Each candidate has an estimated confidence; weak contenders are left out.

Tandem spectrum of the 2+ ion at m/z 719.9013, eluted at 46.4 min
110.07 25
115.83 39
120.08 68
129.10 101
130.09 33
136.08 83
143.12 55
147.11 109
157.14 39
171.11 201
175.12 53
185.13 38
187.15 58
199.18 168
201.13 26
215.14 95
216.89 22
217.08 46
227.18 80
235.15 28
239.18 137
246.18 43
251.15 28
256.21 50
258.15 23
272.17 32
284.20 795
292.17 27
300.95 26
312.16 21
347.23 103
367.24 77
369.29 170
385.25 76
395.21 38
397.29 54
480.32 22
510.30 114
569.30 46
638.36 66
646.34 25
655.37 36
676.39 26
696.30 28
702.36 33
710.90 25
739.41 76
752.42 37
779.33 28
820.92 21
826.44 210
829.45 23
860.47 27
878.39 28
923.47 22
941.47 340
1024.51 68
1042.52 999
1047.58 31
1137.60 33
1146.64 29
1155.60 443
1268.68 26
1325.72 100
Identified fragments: 129.10: y(1)-H2O, 130.09: y(1)-NH3, 136.08: immonium Y, 143.12: a(2), 147.11: y(1), 171.11: b(2), 187.15: int IT-CO, 199.18: int II-CO, 201.13: int TV, 215.14: int IT, 217.08: int TD, 227.18: int II, 246.18: y(2), 256.21: a(3), 284.20: b(3), 347.23: y(3), 369.29: a(4), 385.25: int GIIT, 397.29: b(4), 480.32: b(5)-H2O, 510.30: y(4), 569.30: y(10)-H2O++, 638.36: y(5), 710.90: precursor-H2O++, 739.41: y(6), 826.44: y(7), 941.47: y(8), 1024.51: y(9)-H2O, 1042.52: y(9), 1137.60: y(10)-H2O, 1155.60: y(10), 1268.68: y(11), 1325.72: y(12)
Sequence: IGIITDSTQYTVK, 99%
Elemental formula: C64H107N15O22
Mass error: +11.5 ppm
Matched intensity: 81%
Backbone bonds with an ion: 12 of 12
Source protein: dextransucrase (KIJ07_01180, A0ABS7V231)
Residues: 365-377
Measured neutral mass: 1437.788 Da
Residues the ladder does not order: none

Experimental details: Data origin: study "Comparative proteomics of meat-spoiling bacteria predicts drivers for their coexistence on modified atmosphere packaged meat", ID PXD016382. Conditions of this sample: material: bacterial cells; medium: meat simulation medium; time: exponential growth phase. The proteins were cleaved with trypsin. Spectra from Q Exactive HF-X, fragmentation method HCD.